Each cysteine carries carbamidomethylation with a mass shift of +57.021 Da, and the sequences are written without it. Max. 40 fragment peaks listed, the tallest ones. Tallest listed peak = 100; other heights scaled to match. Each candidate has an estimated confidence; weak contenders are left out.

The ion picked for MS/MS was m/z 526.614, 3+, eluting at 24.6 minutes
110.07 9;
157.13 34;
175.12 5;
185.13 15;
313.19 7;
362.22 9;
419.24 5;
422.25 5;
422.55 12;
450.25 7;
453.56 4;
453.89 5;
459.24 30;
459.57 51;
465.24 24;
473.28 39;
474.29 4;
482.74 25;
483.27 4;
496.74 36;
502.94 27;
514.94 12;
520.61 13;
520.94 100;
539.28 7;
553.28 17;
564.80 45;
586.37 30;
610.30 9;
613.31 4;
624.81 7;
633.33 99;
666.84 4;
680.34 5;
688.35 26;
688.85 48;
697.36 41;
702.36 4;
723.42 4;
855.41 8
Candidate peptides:
#1 ALQHYQNHLNIAR (prob. 99%)
Calculated mass: 1576.8223 Da
Share of listed intensity explained: 80%
Backbone bonds with an ion: 12 of 12
Order not shown by the fragments: none
Ion assignments: 110.07 [imm(H)], 157.13 [a2+], 175.12 [y1+], 185.13 [b2+], 313.19 [b3+], 362.22 [y6++], 419.24 [y7++], 422.25 [a4+], 422.55 [y10+++], 450.25 [b4+], 465.24 [y11+++], 473.28 [y4+], 483.27 [y8++], 496.74 [b8++], 502.94 [y12+++], 520.61 [precursor-H2O+++], 520.94 [precursor-NH3+++], 553.28 [b9++], 564.80 [y9++], 586.37 [y5+], 610.30 [b10++], 613.31 [b5+], 624.81 [y10-NH3++], 633.33 [y10++], 666.84 [b11++], 688.85 [y11-NH3++], 697.36 [y11++], 702.36 [b12++], 723.42 [y6+], 855.41 [b7+]

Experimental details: The sample: run type: standard. Fragmentation used: HCD. Material: synthetic peptides.